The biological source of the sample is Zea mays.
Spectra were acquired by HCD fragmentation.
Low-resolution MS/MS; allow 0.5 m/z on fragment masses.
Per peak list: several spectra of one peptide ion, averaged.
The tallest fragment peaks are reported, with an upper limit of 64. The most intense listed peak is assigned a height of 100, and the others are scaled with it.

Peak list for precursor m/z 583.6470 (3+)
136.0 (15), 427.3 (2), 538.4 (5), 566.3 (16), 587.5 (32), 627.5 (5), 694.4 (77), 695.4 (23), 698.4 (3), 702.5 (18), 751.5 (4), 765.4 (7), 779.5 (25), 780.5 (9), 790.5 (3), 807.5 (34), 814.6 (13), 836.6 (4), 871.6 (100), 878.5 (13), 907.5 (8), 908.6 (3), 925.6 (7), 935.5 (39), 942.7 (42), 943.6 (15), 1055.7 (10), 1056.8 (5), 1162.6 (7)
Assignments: b_4 (566.3); y_4 (587.5); b_5 (694.4); b_5 M+1 (695.4); b_6-NH3 (790.5); b_6 (807.5); y_6 (814.6); y_7 (871.6); b_7 (878.5); a_8 (907.5); y_8-NH3 (925.6); b_8 (935.5); y_8 (942.7); y_8 M+1 (943.6); y_9 (1055.7); y_9 M+1 (1056.8); b_10 (1162.6)
Candidates, best first: {"MRDYQLAGLNWLIR": 0.90}
Modified residues: none
Molecular formula: C79H125N23O20S
Intensity explained: 82%